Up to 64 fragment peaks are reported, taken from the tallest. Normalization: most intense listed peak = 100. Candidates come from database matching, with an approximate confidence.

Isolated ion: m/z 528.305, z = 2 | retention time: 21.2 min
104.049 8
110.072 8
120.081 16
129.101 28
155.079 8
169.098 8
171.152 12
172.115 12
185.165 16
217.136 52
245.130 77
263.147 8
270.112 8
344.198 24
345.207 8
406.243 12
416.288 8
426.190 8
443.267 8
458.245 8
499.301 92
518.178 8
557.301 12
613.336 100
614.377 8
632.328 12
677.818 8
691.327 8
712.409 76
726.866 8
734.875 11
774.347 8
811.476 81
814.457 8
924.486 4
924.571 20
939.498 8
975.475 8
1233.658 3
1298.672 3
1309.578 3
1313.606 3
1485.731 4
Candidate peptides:
1) MLVVNPLNR - 99%
Mods: none
Monoisotopic mass: 1054.5957 Da
Matched intensity: 66%
Fragment matches:
217.136,a_2+
245.130,b_2+
344.198,b_3+
406.243,y_7++
443.267,b_4+
499.301,y_4+
557.301,b_5+
613.336,y_5+
712.409,y_6+
811.476,y_7+
924.571,y_8+

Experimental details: Experimental condition: organism: Schwanniomyces etchellsii; strain: CECT 11406; material: yeast cells. Protease: trypsin. The mass spectrometer used for acquisition was TripleTOF 6600+.